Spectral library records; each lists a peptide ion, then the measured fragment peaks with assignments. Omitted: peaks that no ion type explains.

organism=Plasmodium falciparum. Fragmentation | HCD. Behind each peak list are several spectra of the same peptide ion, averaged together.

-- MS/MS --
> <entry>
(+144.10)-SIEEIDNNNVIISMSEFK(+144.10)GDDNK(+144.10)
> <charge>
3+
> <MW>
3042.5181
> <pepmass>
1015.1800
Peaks
145.105 54.15% (cleaved tag)
173.124 7.07% (internal-IS-28)
201.119 11.00% (internal-IS)
204.141 16.36% (a1)
214.113 7.93% (internal-NV)
229.088 31.01% (internal-NN)
230.072 17.30% (internal-DN)
232.136 56.74% (b1)
259.086 7.39% (internal-EE)
291.208 71.73% (y1)
317.224 13.46% (a2)
328.155 7.93% (internal-NNV)
343.128 10.25% (internal-NNN)
344.112 7.55% (internal-DNN)
345.218 27.42% (b2)
388.223 17.33% (y2-17)
405.249 78.42% (y2)
446.265 10.63% (a3)
458.154 10.94% (internal-DNNN)
474.259 58.15% (b3)
520.276 24.88% (y3)
556.292 7.09% (y7^2)
560.270 7.40% (internal-K(+144.10)GDD)
575.305 11.75% (a4)
603.300 100.00% (b4)
692.322 29.39% (y5)
716.383 36.91% (b5)
773.364 11.46% (y11^2)
831.410 35.86% (b6)
945.453 18.59% (b7)
964.519 15.58% (y6)
1059.495 12.42% (b8)
1111.590 12.74% (y7)
1156.511 9.32% (b9-17)
1173.535 18.51% (b9)
1272.600 9.17% (b10)
1327.658 10.06% (y9)
1545.731 12.26% (y11)
1658.816 7.60% (y12)
Reliability: 0.99

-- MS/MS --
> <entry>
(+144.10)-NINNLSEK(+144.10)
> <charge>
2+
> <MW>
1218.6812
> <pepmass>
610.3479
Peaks
145.109 59.97% (cleaved tag)
228.135 12.14% (internal-IN)
231.158 13.60% (a1)
259.153 94.37% (b1)
291.216 100.00% (y1)
342.179 7.79% (internal-INN)
344.243 15.19% (a2)
402.248 16.86% (y2-18)
420.259 30.36% (y2)
458.286 6.11% (a3)
489.280 8.47% (y3-18)
507.291 84.90% (y3)
572.328 5.68% (a4)
583.299 5.36% (b4-17)
600.324 42.82% (b4)
601.338 28.30% (b4 iso1)
601.837 64.27% (precursor-17^2)
620.375 36.33% (y4)
685.413 6.44% (a5)
713.408 20.19% (b5)
717.387 6.43% (y5-17)
734.419 29.36% (y5)
782.432 4.88% (b6-18)
800.444 5.55% (b6)
831.439 11.81% (y6-17)
848.463 52.86% (y6)
929.485 6.49% (b7)
944.516 5.38% (y7-17)
961.547 28.28% (y7)
Reliability: 0.99

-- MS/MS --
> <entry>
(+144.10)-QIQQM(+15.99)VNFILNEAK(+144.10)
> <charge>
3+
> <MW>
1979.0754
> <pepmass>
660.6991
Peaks
145.108 16.54% (cleaved tag)
273.167 4.79% (b1)
291.214 100.00% (y1)
362.251 17.21% (y2)
386.252 5.78% (b2)
473.283 5.36% (y3-18)
491.294 4.86% (y3)
514.309 10.52% (b3)
605.337 10.49% (y4)
642.368 16.78% (b4)
718.421 10.89% (y5)
Reliability: 0.99